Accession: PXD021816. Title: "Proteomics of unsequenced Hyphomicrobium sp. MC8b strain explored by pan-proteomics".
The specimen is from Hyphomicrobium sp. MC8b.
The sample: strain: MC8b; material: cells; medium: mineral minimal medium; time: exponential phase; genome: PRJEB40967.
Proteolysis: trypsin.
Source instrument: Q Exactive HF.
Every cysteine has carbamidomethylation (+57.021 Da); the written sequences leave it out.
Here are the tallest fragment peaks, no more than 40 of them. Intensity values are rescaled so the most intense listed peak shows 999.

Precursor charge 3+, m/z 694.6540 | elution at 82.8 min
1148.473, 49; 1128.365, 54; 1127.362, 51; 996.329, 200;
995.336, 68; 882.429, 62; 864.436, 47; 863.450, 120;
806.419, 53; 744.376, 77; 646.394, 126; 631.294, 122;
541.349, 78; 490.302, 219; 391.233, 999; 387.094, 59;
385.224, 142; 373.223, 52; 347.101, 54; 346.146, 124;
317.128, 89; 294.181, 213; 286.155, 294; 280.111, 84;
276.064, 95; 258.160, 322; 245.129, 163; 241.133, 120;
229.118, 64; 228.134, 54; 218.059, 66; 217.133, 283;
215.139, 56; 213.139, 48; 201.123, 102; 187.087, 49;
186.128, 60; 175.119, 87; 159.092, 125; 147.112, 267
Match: WVVMDIECDAGCGVVPFK
Reliability: very strong, 99%
Modified residues: only the fixed ones
Calculated monoisotopic mass: 2080.9420 Da
Backbone bonds with an ion: 12 of 17
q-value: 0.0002
Assigned peaks: 147.112 y1 | 159.092 imm. W | 201.123 internal DI-CO | 217.133 internal PF-CO | 218.059 internal GC | 229.118 internal DI | 245.129 internal PF | 258.160 a2 | 276.064 internal CD | 286.155 b2 | 294.181 y2 | 317.128 internal CGV | 347.101 internal CDA | 373.223 y3-H2O | 385.224 b3 | 391.233 y3 | 490.302 y4 | 631.294 b5 | 646.394 y6 | 744.376 b6 | 806.419 y7 | 863.450 y8 | 1148.473 b9